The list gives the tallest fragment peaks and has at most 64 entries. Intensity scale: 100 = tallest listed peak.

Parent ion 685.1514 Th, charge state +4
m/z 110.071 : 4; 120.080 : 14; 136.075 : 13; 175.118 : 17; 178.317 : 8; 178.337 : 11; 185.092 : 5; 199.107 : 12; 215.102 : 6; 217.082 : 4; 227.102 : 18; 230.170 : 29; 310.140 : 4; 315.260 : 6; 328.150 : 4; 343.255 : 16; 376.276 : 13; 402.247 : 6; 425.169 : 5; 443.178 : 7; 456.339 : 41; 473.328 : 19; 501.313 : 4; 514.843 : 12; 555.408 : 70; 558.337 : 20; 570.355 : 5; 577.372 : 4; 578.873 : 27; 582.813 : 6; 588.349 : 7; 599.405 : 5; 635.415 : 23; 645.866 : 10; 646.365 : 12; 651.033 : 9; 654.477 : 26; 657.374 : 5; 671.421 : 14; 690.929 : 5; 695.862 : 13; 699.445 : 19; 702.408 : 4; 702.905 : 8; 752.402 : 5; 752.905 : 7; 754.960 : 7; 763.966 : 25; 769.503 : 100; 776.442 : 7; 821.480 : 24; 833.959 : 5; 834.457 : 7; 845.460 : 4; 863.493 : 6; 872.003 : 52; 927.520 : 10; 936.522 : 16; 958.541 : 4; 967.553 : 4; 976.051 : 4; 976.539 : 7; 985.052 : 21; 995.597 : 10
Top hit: [TMT6plex]-LLVVDPETDEQLQK[TMT6plex]LGVQVR (confidence 99%)
Formula: C116[13C]8H211N29[15N]2O37 | Calculated monoisotopic mass: 2736.5791 Da | Error: -1.0 ppm | Share of listed intensity explained: 76% | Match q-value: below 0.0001 | Protein match: Na(+)/H(+) exchange regulatory cofactor NHE-RF1 (NHERF1, O14745) | Location: 88-107 | Measured neutral mass: 2736.576 Da
Interpreted peaks:
m/z 175.118: y1
m/z 199.107: int(PE-28)
m/z 215.102: int(VD)
m/z 217.082: int(TD)
m/z 227.102: int(PE)
m/z 230.170: whole tag
m/z 310.140: int(PET-18)
m/z 315.260: a1
m/z 328.150: int(PET)
m/z 343.255: b1
m/z 402.247: y3
m/z 443.178: int(DPET)
m/z 456.339: b2
m/z 501.313: y4
m/z 514.843: y7^2+
m/z 555.408: b3
m/z 558.337: y5
m/z 570.355: y8-17^2+
m/z 578.873: y8^2+
m/z 599.405: int(LQK[TMT6plex])
m/z 635.415: y9^2+
m/z 654.477: b4
m/z 671.421: y6
m/z 690.929: y10-17^2+
m/z 699.445: y10^2+
m/z 754.960: y11-18^2+
m/z 763.966: y11^2+
m/z 769.503: b5
m/z 821.480: y12^2+
m/z 863.493: y13-17^2+
m/z 872.003: y13^2+
m/z 927.520: y14-18^2+
m/z 936.522: y14^2+
m/z 976.051: y15-18^2+
m/z 976.539: y15-17^2+
m/z 985.052: y15^2+
m/z 995.597: b7

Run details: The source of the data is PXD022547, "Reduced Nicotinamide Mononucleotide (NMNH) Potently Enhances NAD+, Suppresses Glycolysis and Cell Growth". The analysed material came from Homo sapiens. The sample: material: cultured cells. Proteolysis was carried out with trypsin. Run on Orbitrap Fusion Lumos, fragmented with HCD.